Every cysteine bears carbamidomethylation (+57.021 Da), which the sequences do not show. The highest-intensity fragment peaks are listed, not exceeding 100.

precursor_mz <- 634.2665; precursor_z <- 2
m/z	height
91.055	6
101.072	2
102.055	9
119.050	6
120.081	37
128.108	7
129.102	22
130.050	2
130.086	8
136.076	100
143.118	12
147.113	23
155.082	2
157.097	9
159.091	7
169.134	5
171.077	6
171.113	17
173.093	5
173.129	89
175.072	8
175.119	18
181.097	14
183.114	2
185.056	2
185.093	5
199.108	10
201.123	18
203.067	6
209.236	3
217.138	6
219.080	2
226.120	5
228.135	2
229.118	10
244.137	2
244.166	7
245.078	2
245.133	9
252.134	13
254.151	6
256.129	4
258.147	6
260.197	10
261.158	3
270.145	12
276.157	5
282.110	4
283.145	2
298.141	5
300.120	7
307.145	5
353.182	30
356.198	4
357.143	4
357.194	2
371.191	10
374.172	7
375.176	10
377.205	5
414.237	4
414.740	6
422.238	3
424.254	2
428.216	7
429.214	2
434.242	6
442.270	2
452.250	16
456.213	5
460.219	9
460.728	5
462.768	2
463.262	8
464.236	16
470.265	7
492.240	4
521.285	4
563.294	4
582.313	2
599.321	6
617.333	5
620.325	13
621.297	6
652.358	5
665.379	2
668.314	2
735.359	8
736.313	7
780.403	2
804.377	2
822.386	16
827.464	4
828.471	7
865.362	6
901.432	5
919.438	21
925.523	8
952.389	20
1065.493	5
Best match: DSLSEDEWMR
Certainty: 90%
Modified residues: none | Elemental formula: C52H78N14O21S | Backbone bonds with an ion: 6 of 9 | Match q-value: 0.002 | Species: Felis catus | Stretches of unproven order: D1-S2, D6-E7, W8-M9
Peaks accounted for: {"E immonium": 102.055, "W immonium": 159.091, "a2": 175.072, "y1": 175.119, "b2-H2O": 185.056, "b2": 203.067, "b3-H2O": 298.141, "y3": 492.240, "y5": 736.313, "y6": 865.362, "y7": 952.389}

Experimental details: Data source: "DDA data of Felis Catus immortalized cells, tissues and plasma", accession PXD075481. Species of origin: Felis catus. Sample details: material: brain tissue; health: healthy. Digestion was done with trypsin. Note that the data were acquired on Q Exactive HF with HCD fragmentation.